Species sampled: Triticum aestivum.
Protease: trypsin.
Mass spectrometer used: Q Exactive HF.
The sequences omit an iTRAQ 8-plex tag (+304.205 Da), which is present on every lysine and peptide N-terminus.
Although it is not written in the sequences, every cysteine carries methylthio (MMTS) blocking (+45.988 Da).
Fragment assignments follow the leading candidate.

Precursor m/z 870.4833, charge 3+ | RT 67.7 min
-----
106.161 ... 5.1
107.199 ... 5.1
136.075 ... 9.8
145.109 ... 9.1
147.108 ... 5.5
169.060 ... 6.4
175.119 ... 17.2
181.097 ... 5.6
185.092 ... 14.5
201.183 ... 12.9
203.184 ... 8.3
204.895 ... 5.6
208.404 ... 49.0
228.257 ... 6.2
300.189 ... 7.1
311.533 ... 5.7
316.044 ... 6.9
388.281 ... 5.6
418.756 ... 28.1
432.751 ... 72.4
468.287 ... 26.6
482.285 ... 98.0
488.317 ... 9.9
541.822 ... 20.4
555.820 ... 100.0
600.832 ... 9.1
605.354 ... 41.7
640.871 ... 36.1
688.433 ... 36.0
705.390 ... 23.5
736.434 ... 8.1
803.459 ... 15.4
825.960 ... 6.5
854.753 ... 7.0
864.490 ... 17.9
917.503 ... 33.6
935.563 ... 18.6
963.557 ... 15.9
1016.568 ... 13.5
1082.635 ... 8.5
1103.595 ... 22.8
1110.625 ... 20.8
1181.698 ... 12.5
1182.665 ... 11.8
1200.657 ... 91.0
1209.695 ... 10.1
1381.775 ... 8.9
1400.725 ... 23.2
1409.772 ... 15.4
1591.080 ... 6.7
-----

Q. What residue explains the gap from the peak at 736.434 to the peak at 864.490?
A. A residue mass of 128.059, that of glutamine (Q), matches the observed gap of 128.056.

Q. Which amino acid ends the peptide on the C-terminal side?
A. That is arginine (R).

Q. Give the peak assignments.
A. 555.820 b6++ | 482.285 b5++ | 1200.657 y11 | 432.751 b4++ | 605.354 b7++ | 640.871 b8++ | 688.433 y6 | 917.503 y8 | 705.390 b9++ | 1400.725 y13 | 1103.595 y10 | 1110.625 b6 | 935.563 a5 | 864.490 b4 | 175.119 y1 | 963.557 b5 | 1409.772 b9 | 803.459 y7 | 185.092 int PS | 1016.568 y9 | 1181.698 a7 | 1182.665 y11-H2O | 1209.695 b7 | 488.317 y4 | 600.832 y11++ | 1381.775 a9 | 1082.635 a6 | 736.434 b3 | 300.189 int VSI

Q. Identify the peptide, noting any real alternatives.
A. RFQQVFVAEPSVNDTVSILR, probability 99%

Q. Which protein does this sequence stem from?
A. Clp R domain-containing protein (LOC123094044, A0A3B6IYI4), residues 343 to 362.

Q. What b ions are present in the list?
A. b3, b4, b5, b6, b7, b8 and b9.